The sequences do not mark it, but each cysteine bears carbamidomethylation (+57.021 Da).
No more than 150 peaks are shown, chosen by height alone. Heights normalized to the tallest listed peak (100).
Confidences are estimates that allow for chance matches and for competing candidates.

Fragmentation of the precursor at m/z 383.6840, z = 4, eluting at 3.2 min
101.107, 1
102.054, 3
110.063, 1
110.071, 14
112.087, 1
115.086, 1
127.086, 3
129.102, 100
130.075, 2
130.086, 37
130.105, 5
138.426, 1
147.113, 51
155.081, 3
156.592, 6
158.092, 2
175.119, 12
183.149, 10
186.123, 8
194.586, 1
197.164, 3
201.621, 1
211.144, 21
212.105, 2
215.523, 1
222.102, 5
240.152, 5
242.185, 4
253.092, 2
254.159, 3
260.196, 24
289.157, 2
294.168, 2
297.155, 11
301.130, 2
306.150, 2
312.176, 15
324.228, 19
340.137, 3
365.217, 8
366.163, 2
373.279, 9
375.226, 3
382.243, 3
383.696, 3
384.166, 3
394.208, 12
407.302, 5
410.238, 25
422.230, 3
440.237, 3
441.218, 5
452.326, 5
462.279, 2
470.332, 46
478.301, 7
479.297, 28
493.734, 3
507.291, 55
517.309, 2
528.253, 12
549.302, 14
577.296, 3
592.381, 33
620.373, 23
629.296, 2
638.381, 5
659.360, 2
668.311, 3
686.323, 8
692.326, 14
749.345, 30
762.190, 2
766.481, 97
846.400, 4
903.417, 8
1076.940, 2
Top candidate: RPWHDGPGTSEHR, probability 0.99
Modifications: none
Formula: C65H94N24O20
Precursor error: -0.5 ppm
Share of listed intensity explained: 20%
Cleavages seen: 11 of 12
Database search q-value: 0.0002
Residues whose order the peaks leave open: R1-P2
Identified fragments:
102.054	E immonium
110.071	H immonium
112.087	R-NH3 immonium
156.592	y2^2
158.092	y1-NH3
175.119	y1
212.105	y3-H2O^2
254.159	b2
289.157	b4^2
294.168	y2-H2O
306.150	y5-H2O^2
312.176	y2
422.230	b3-H2O
440.237	b3
441.218	y3
493.734	b9-H2O^2
528.253	y4
549.302	a4
577.296	b4
629.296	y5
668.311	y6-H2O
686.323	y6
692.326	b5
749.345	b6
846.400	b7
903.417	b8

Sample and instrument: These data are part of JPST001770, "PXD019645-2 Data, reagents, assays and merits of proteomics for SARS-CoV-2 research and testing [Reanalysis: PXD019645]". For digestion, trypsin was used. Which instrument? Orbitrap Fusion Lumos.